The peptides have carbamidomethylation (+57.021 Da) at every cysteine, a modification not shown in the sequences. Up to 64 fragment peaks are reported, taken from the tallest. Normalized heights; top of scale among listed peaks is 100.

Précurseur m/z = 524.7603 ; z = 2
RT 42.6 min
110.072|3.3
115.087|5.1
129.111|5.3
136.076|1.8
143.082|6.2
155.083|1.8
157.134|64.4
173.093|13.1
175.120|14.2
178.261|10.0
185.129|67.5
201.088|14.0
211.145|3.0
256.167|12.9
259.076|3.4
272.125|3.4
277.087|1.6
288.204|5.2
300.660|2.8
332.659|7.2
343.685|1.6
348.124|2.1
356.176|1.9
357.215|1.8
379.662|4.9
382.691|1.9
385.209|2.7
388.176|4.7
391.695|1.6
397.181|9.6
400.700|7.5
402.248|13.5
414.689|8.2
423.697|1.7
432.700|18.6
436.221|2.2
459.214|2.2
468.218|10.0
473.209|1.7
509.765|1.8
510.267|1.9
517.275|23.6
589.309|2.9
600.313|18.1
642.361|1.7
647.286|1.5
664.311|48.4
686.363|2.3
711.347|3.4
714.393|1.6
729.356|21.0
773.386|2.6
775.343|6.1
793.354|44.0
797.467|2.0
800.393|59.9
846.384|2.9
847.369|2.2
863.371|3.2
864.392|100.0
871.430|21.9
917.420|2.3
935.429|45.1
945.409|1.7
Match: LAAEM[+15.9949]DNLR
Confidence: high
Modifications: oxidation on M5; Chemical formula: C42H73N13O16S; Explained intensity: 91%; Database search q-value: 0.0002; Observed mass: 1047.506 Da
Peak annotations:
110.072|3.3 "none"
115.087|5.1 "internal AA-CO"
129.111|5.3 "none"
136.076|1.8 "none"
143.082|6.2 "internal AA"
155.083|1.8 "none"
157.134|64.4 "a2"
173.093|13.1 "internal AE-CO"
175.120|14.2 "y1"
178.261|10.0 "none"
185.129|67.5 "b2"
201.088|14.0 "internal AE"
211.145|3.0 "none"
256.167|12.9 "b3"
259.076|3.4 "internal EM[+15.9949]-H2O"
272.125|3.4 "internal AAE"
277.087|1.6 "internal EM[+15.9949]"
288.204|5.2 "y2"
300.660|2.8 "y5-CH4SO++"
332.659|7.2 "y5++"
343.685|1.6 "none"
348.124|2.1 "internal AEM[+15.9949]"
356.176|1.9 "none"
357.215|1.8 "a4"
379.662|4.9 "none"
382.691|1.9 "none"
385.209|2.7 "b4"
388.176|4.7 "y6-H2O++"
391.695|1.6 "none"
397.181|9.6 "y6++"
400.700|7.5 "y7-CH4SO++"
402.248|13.5 "y3"
414.689|8.2 "none"
423.697|1.7 "y7-H2O++"
432.700|18.6 "y7++"
436.221|2.2 "y8-CH4SO++"
459.214|2.2 "y8-H2O++"
468.218|10.0 "y8++"
473.209|1.7 "none"
509.765|1.8 "none"
510.267|1.9 "none"
517.275|23.6 "y4"
589.309|2.9 "none"
600.313|18.1 "y5-CH4SO"
642.361|1.7 "none"
647.286|1.5 "y5-NH3"
664.311|48.4 "y5"
686.363|2.3 "none"
711.347|3.4 "none"
714.393|1.6 "none"
729.356|21.0 "y6-CH4SO"
773.386|2.6 "none"
775.343|6.1 "y6-H2O"
793.354|44.0 "y6"
797.467|2.0 "none"
800.393|59.9 "y7-CH4SO"
846.384|2.9 "y7-H2O"
847.369|2.2 "y7-NH3"
863.371|3.2 "none"
864.392|100.0 "y7"
871.430|21.9 "y8-CH4SO"
917.420|2.3 "y8-H2O"
935.429|45.1 "y8"
945.409|1.7 "none"

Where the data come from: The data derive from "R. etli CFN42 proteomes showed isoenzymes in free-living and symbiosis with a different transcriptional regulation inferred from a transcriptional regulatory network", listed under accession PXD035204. Source organism: Rhizobium etli CFN 42. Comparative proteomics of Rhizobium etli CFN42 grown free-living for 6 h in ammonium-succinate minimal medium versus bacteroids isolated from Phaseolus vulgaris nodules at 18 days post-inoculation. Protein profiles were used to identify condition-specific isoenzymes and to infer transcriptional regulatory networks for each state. Sample details: strain: CFN42; material: bacteroids from root nodules; setting: symbiosis with Phaseolus vulgaris; time: 18 days post-inoculation. Enzyme used for proteolysis: trypsin. Instrument and fragmentation method: LTQ, HCD.